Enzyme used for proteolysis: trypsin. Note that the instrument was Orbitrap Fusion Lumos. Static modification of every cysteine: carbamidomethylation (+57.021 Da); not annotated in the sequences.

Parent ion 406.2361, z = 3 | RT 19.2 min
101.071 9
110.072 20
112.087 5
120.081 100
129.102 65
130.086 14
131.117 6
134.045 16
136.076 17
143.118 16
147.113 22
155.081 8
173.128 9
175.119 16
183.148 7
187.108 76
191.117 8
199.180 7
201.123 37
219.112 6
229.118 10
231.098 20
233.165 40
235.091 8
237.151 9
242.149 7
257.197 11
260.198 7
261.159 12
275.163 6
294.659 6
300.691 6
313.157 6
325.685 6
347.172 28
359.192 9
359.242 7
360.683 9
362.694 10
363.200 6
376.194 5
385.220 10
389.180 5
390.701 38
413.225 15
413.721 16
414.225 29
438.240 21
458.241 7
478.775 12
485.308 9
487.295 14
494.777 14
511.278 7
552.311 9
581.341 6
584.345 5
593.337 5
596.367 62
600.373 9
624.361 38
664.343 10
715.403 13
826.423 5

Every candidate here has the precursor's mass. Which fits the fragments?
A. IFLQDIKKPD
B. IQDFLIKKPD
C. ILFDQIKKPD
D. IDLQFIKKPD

Chosen: A (IFLQDIKKPD).

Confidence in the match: firm
Peak annotations: immonium Q at 101.071, immonium F at 120.081, y1 at 134.045, y2 at 231.098, a2 at 233.165, b2 at 261.159, y5 2+ at 300.691, y3 at 359.192, y7-H2O 2+ at 413.225, y7-NH3 2+ at 413.721, y8 2+ at 478.775, DIKK internal at 485.308, y4 at 487.295, y9 2+ at 552.311, y5 at 600.373, y6 at 715.403, y7-NH3 at 826.423